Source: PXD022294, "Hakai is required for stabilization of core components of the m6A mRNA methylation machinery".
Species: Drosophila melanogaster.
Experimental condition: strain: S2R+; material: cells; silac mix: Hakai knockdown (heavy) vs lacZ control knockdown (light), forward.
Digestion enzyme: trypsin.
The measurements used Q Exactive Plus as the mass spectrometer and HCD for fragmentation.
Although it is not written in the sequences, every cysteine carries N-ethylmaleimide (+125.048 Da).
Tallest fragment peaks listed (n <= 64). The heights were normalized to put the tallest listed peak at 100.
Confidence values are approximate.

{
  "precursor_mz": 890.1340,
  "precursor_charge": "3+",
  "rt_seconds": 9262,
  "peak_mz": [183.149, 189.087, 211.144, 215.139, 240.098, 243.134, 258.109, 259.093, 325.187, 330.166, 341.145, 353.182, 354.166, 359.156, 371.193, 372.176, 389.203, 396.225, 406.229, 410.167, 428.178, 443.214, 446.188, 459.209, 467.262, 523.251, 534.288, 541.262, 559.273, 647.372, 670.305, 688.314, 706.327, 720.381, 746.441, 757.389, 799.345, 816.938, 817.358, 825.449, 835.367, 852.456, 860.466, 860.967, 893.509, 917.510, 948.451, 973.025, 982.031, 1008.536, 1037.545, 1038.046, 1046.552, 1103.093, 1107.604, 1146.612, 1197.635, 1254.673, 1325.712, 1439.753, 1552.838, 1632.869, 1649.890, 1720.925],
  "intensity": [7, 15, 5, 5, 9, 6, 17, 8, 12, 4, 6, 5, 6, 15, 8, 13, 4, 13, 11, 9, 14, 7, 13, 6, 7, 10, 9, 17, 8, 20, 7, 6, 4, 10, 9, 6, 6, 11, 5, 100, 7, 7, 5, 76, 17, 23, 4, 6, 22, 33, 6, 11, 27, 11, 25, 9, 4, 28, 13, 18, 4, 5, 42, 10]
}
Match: STSTSLEEIAPINAFVDFVLQNHK(+8.01), probability 0.99
Calculated monoisotopic mass: 2667.3635 Da | Backbone bonds with an ion: 19 of 23 | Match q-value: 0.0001 | Source protein: Rho GTPase-activating protein 68F (RhoGAP68F, Q9VTU3) | Organism: Drosophila melanogaster | Order not fixed by the main ion series: S1-T2, S3-T4, N22-K24
Labelled peaks: 183.149 [int. PI-CO], 189.087 [b2], 211.144 [int. PI], 215.139 [int. LE-CO], 243.134 [int. LE], 258.109 [b3-H2O], 259.093 [int. EE], 325.187 [int. PIN], 330.166 [int. SLE], 354.166 [int. LEE-H2O], 359.156 [b4-H2O], 372.176 [int. LEE], 389.203 [y3-NH3], 396.225 [int. APIN], 406.229 [y3], 443.214 [int. EEIA], 446.188 [b5-H2O], 459.209 [int. SLEE], 534.288 [y4], 559.273 [b6-H2O], 647.372 [y5], 688.314 [b7-H2O], 706.327 [b7], 720.381 [y12^2], 746.441 [y6], 816.938 [y14-NH3^2], 817.358 [b8-H2O], 825.449 [y14^2], 835.367 [b8], 852.456 [y15-NH3^2], 860.967 [y15^2], 893.509 [y7], 917.510 [y16^2], 948.451 [b9], 973.025 [y17-H2O^2], 982.031 [y17^2], 1008.536 [y8], 1037.545 [y18-H2O^2], 1038.046 [y18-NH3^2], 1046.552 [y18^2], 1103.093 [y19^2], 1107.604 [y9], 1146.612 [y20^2], 1254.673 [y10], 1325.712 [y11], 1439.753 [y12], 1552.838 [y13], 1632.869 [y14-NH3], 1649.890 [y14], 1720.925 [y15]